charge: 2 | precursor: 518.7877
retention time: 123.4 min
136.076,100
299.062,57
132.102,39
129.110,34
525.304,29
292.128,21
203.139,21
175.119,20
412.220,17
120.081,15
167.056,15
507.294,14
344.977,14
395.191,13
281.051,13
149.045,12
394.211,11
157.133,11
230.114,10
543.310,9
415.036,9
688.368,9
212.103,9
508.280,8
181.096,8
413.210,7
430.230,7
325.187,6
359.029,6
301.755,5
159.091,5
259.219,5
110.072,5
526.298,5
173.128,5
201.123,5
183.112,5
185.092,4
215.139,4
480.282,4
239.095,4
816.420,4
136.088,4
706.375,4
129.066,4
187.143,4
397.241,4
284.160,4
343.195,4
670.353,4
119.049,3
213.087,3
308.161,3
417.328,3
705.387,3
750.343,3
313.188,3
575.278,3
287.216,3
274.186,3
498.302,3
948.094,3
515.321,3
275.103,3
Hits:
- QTLSIYQAL | confident, 99%
Monoisotopic mass: 1035.5601 Da
Bonds covered: 7 of 8
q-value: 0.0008
Protein: Plectin (PLEC, Q15149)
Species: Homo sapiens
Cleavage: one end was not made by the enzyme
Order not shown by the fragments: Q1-T2
Matched peaks: 132.102 [y1 +L], 203.139 [y2 +A], 230.114 [b2 +QT], 343.195 [b3 +L], 430.230 [b4 +S], 543.310 [b5 +I], 706.375 [b6 +Y], 313.188 [y3-H2O], 212.103 [b2-H2O], 213.087 [b2-NH3], 325.187 [b3-H2O], 412.220 [b4-H2O], 525.304 [b5-H2O], 688.368 [b6-H2O], 816.420 [b7-H2O], 515.321 [a5], 173.128 [int LS-CO], 183.112 [int LS-H2O], 187.143 [int TL-CO], 201.123 [int LS], 215.139 [int TL], 292.128 [int YQ], 136.076 [imm(Y)]

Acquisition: The sample material stems from Homo sapiens. Sample conditions: material: brain tissue, entorhinal cortex; clinical group: Alzheimer's disease (Braak stage III-IV); extract: NAS-d3 chemical acetylation, unenriched peptides (global proteome and acetylome). Protein digestion was performed with trypsin. Tandem mass spectra were obtained on Q Exactive HF by means of HCD fragmentation.